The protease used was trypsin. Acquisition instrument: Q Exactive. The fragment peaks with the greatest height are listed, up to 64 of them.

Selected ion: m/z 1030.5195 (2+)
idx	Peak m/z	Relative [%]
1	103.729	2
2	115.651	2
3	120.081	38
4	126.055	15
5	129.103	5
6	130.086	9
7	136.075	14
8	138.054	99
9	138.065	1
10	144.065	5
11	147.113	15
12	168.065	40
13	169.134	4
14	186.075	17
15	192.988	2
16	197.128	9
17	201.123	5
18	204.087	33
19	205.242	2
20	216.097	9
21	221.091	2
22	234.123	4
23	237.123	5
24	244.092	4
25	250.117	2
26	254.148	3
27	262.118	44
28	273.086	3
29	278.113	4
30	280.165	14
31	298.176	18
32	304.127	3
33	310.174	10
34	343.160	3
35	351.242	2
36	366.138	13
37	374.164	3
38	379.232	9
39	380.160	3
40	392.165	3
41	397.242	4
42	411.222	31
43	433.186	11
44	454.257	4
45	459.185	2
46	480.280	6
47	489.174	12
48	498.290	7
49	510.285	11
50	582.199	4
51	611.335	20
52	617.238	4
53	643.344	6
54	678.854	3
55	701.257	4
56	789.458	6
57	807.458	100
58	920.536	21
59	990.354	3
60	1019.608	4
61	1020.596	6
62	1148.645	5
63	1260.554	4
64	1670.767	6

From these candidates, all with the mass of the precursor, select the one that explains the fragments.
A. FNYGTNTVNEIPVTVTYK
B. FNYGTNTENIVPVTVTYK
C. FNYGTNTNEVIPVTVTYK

C. Matched ions (b and y): 8 for A, 8 for B and 10 for C.

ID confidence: very strong
Labelled peaks:
y1 +K	147.113
y2 +Y	310.174
y3 +T	411.222
y4 +V	510.285
y5 +T	611.335
y7 +PV	807.458
y8 +I	920.536
y9 +V	1019.608
y10 +E	1148.645
b2 +FN	262.118
y1-H2O	129.103
y1-NH3	130.086
y7-H2O	789.458
a2	234.123
PV-CO internal	169.134
PV internal	197.128
VT internal	201.123
TN internal	216.097
YG internal	221.091
NE internal	244.092
NY-CO internal	250.117
NY internal	278.113
PVT-H2O internal	280.165
PVT internal	298.176
NEV internal	343.160
GTNT internal	374.164
PVTV internal	397.242
PVTVT internal	498.290
imm. F	120.081
imm. Y	136.075